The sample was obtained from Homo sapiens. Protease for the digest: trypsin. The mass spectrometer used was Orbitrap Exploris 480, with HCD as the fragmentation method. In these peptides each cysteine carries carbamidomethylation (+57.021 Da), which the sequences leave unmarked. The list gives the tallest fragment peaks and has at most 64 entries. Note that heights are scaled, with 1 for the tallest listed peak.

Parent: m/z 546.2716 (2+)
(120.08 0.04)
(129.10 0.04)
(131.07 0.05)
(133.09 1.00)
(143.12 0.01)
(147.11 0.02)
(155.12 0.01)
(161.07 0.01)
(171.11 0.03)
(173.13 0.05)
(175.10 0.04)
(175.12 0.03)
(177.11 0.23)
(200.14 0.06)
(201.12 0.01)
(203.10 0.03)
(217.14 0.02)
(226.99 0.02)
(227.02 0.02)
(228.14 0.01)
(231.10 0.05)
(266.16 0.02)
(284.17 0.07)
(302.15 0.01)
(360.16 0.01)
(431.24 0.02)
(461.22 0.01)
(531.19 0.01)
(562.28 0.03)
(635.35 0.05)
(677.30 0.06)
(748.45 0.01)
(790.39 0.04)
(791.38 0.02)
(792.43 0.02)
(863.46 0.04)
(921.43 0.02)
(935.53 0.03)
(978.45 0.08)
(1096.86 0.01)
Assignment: IGMIDMFHK
Confidence in the match: 99%
Mods: none; Monoisotopic mass: 1090.5304 Da; Mass error: -1.6 ppm; Explained intensity: 22%; Precursor neutral mass: 1090.529 Da; Termini: one end was not made by the enzyme; Order not fixed by the main ion series: none
Ion assignments:
- y1, 147.11
- y2, 284.17
- y3, 431.24
- y4, 562.28
- y5, 677.30
- y6, 790.39
- y7, 921.43
- y7++, 461.22
- y8, 978.45
- b2, 171.11
- b3, 302.15
- y1-H2O, 129.10
- y2-H2O, 266.16
- a2, 143.12
- immonium F, 120.08